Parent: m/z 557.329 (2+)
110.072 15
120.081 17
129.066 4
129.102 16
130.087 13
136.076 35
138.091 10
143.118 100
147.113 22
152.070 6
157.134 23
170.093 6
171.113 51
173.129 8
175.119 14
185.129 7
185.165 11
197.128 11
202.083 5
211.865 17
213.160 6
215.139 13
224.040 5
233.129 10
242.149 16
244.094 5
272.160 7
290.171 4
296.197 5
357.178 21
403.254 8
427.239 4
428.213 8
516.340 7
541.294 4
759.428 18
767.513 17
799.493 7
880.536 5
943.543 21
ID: AVAINELIE[+14.0157]K
Reliability: 90%
Other candidates: nothing close
Mods: methylation on E9
Theoretical neutral mass: 1112.6441 Da
Matched intensity: 60%
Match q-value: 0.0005
Protein: Octanoyltransferase LipM (lipM, P54511)
Organism: Bacillus subtilis
Observed mass: 1112.643 Da
Residues the ladder does not order: A1-V2, N5-E6
Ions assigned: 129.102 y1-H2O; 130.087 y1-NH3; 143.118 a2; 147.113 y1; 157.134 internal AI-CO; 171.113 b2; 185.129 internal AI; 242.149 b3; 244.094 internal NE; 272.160 y2-H2O; 290.171 y2; 357.178 internal INE; 403.254 y3; 428.213 internal AINE; 516.340 y4; 759.428 y6; 943.543 y8

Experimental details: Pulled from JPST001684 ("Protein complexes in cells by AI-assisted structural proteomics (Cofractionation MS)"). Derived from Bacillus subtilis subsp. subtilis str. 168. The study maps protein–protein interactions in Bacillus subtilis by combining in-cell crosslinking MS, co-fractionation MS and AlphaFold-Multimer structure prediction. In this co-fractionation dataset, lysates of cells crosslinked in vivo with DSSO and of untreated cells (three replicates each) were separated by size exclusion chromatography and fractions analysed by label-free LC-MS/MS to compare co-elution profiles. Recorded for this sample: strain: 168. The sample was digested using trypsin. Data were collected on Q Exactive.